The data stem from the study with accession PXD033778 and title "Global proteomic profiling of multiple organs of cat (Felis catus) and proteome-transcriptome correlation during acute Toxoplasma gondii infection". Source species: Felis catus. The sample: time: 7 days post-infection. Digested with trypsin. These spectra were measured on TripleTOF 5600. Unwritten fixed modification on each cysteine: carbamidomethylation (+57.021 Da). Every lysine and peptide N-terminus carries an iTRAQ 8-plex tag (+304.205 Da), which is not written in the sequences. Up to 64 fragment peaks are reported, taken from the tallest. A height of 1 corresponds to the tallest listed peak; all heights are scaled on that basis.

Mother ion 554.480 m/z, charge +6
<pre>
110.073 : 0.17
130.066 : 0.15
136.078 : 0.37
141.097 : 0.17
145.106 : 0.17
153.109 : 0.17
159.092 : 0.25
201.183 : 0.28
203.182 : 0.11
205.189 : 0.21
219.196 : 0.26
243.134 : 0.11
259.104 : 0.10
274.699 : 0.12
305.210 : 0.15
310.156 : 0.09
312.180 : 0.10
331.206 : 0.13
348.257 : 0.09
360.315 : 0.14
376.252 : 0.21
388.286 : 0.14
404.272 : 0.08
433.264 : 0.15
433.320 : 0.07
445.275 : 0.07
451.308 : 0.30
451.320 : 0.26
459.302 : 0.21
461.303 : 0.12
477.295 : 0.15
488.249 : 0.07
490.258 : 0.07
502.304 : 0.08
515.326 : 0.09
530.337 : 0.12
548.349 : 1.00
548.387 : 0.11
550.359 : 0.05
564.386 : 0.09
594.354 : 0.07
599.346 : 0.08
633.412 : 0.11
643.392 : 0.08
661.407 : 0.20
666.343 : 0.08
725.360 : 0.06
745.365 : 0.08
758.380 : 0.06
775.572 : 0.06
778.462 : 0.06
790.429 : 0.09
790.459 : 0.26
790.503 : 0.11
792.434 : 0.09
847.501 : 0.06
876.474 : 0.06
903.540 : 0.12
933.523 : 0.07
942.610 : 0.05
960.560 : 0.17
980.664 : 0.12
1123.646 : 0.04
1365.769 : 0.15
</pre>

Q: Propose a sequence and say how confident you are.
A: ATAIELGYLTAEQFDEWVKPK
P(correct): 0.99

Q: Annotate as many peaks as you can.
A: 136.078 immonium Y, 790.459 b5, 451.320 y1, 159.092 immonium W, 376.252 b1, 661.407 b4, 960.560 b7, 477.295 b2, 305.210 cleaved tag, 980.664 y3, 903.540 b6, 633.412 y5++, 348.257 a1